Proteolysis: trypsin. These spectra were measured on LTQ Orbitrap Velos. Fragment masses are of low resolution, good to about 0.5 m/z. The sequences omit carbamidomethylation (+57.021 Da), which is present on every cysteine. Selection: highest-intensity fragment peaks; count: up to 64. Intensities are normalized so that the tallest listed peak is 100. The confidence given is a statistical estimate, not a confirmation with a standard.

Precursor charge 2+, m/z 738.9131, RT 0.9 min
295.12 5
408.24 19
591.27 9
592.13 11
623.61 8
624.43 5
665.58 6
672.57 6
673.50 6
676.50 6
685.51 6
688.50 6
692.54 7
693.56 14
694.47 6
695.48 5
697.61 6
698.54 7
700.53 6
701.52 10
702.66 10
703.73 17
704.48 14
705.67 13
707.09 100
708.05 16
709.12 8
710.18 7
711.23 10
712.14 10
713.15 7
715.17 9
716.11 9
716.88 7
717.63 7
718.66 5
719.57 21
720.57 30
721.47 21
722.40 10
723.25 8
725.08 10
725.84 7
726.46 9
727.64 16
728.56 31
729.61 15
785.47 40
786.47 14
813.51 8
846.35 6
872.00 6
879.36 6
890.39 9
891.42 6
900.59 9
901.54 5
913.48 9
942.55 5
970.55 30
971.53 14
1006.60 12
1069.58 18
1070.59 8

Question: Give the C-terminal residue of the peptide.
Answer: Arginine [R].

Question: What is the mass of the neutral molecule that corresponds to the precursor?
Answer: The value is 1475.812 Da, the product of (m/z − 1.00728) and 2.

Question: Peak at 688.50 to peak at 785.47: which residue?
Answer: Observed difference: 96.97. Matching residue: proline (P). Residue mass: 97.05.

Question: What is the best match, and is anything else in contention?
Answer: M[Oxidation]FIVGKPTILGER
Certainty: 0.99

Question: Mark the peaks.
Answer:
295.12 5 b(2)+
408.24 19 b(3)+
591.27 9 ?
592.13 11 y(11)++
623.61 8 ?
624.43 5 ?
665.58 6 y(12)++
672.57 6 ?
673.50 6 ?
676.50 6 ?
685.51 6 ?
688.50 6 y(6)+
692.54 7 b(6)+
693.56 14 ?
694.47 6 ?
695.48 5 ?
697.61 6 ?
698.54 7 ?
700.53 6 ?
701.52 10 ?
702.66 10 ?
703.73 17 ?
704.48 14 ?
705.67 13 ?
707.09 100 ?
708.05 16 ?
709.12 8 ?
710.18 7 ?
711.23 10 ?
712.14 10 ?
713.15 7 ?
715.17 9 ?
716.11 9 ?
716.88 7 ?
717.63 7 ?
718.66 5 ?
719.57 21 ?
720.57 30 ?
721.47 21 ?
722.40 10 ?
723.25 8 ?
725.08 10 ?
725.84 7 ?
726.46 9 ?
727.64 16 ?
728.56 31 ?
729.61 15 ?
785.47 40 y(7)+
786.47 14 y(7)+ M+1
813.51 8 ?
846.35 6 ?
872.00 6 ?
879.36 6 ?
890.39 9 b(8)+
891.42 6 b(8)+ M+1
900.59 9 ?
901.54 5 ?
913.48 9 y(8)+
942.55 5 ?
970.55 30 y(9)+
971.53 14 y(9)+ M+1
1006.60 12 ?
1069.58 18 y(10)+
1070.59 8 y(10)+ M+1

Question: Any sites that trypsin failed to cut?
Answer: No, none.